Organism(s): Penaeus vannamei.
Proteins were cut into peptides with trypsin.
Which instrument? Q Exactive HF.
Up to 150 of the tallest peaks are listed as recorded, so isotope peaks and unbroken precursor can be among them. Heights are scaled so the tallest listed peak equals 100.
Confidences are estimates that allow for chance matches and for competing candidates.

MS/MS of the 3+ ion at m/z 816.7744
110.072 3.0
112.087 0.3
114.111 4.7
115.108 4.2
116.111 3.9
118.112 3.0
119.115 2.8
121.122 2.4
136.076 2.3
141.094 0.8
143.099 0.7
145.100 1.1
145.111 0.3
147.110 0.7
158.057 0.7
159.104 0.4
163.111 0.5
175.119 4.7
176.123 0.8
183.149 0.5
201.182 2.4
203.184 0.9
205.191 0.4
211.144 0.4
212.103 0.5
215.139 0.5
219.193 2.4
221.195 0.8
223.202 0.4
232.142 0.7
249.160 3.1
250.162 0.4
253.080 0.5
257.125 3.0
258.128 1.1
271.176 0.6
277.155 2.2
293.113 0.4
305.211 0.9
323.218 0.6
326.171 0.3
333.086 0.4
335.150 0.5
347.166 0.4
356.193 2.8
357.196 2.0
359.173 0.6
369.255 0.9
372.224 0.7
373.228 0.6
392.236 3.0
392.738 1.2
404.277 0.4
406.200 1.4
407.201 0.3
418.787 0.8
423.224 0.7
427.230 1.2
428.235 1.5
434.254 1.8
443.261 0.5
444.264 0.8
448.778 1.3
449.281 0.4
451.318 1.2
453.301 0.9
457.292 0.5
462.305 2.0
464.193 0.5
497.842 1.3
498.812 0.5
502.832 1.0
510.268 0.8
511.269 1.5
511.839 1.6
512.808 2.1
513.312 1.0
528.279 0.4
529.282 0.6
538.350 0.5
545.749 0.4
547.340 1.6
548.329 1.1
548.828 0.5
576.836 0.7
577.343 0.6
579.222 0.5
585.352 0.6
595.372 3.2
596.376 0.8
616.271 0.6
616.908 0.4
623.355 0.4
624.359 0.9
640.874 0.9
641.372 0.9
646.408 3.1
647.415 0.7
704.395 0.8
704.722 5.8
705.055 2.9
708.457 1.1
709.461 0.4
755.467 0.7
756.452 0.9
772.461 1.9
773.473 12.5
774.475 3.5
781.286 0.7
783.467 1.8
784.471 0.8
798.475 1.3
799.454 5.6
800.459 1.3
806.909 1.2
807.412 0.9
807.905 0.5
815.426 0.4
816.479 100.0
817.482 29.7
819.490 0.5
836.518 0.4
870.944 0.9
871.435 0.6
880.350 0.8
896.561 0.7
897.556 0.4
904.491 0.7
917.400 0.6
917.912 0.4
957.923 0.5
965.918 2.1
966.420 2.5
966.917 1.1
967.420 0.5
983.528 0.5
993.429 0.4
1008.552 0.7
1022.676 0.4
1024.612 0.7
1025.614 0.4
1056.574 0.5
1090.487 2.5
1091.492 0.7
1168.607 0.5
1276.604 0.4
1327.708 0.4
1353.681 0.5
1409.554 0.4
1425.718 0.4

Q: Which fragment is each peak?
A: y1 451.318 | y2 538.350 | y3 595.372 | y4 708.457 | y5 836.518 | y7 1008.552 | y8 1168.607 | y10 1353.681 | b1 434.254 | b2 547.340 | b3 646.408 | b4 783.467 | b4^2+ 392.236 | b5 896.561 | b5^2+ 448.778 | b6 1024.612 | b6^2+ 512.808 | b7^2+ 548.329 | b8^2+ 576.836 | b9^2+ 640.874 | b12^2+ 806.909 | b13^2+ 870.944 | y5-NH3 819.490 | a4 755.467 | internal QAG 257.125 | internal C[+57.0215]GN[+0.9840] 333.086 | H immonium 110.072 | cleaved tag 305.211 | tag reporter 114.111 | tag reporter 115.108 | tag reporter 116.111 | tag reporter 118.112 | tag reporter 119.115 | tag reporter 121.122 | internal QAG isotope 258.128 | b4^2+ isotope 392.738 | b5^2+ isotope 449.281 | b6^2+ isotope 513.312 | b7^2+ isotope 548.828 | b8^2+ isotope 577.343 | y3 isotope 596.376 | b9^2+ isotope 641.372 | b3 isotope 647.415 | y4 isotope 709.461 | b4 isotope 784.471 | b12^2+ isotope 807.412 | b6 isotope 1025.614

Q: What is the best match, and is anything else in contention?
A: {"[+304.2054]-EIVHLQAGQC[+57.0215]GN[+0.9840]QIGSK[+304.2054]": 0.98}

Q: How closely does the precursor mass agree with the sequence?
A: From the calculated m/z, 816.7757, an error of -1.6 ppm follows.

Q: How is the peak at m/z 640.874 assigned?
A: The peak at m/z 640.874 is b9^2+: the first 9 residues (EIVHLQAGQ), charge 2+.